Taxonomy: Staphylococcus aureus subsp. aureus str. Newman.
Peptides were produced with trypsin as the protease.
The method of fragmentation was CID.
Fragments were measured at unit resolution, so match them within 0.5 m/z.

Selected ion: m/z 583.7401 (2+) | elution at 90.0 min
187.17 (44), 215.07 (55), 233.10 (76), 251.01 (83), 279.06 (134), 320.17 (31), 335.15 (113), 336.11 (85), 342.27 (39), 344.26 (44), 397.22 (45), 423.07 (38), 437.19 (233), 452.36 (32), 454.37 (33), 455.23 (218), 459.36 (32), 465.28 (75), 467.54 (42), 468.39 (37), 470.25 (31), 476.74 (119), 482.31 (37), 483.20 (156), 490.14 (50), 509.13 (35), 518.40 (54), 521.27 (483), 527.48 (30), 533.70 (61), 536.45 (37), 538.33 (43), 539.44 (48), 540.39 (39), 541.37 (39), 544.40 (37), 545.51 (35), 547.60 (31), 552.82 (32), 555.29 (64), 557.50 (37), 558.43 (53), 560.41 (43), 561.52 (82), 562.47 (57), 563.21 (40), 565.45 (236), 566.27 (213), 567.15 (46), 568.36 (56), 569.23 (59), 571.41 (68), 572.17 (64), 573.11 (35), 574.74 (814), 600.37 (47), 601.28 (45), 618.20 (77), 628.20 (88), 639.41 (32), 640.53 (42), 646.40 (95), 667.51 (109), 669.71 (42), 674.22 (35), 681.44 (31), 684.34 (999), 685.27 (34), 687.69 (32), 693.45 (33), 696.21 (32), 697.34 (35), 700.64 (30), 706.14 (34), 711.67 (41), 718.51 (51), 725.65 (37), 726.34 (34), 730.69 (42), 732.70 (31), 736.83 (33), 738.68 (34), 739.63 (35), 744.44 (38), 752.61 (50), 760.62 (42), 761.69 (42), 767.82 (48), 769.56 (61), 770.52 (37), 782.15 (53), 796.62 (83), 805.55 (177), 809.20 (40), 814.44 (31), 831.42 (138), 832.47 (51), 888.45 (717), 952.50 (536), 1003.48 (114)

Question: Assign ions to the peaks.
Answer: a2 at 251.01, b2 at 279.06, y2 at 335.15, a4 at 455.23, b4-H2O at 465.28, b4 at 483.20, y3 at 521.27, p-H2O²⁺ at 574.74, b5-H2O at 628.20, b5 at 646.40, y4 at 684.34, y4 isotope at 685.27, y5 at 831.42, y6 at 888.45, y7 at 1003.48

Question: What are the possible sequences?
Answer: YDGFYWC(+57.02)R
Confidence in the match: confident

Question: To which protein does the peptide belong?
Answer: Response regulator protein GraR (graR, A6QEW8), residues 57 to 64.

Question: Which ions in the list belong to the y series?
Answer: y2, y3, y4, y5, y6 and y7.

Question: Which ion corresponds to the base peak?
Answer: Peak at m/z 684.34, assigned y4: the last 4 residues (YWCR), charge 1+.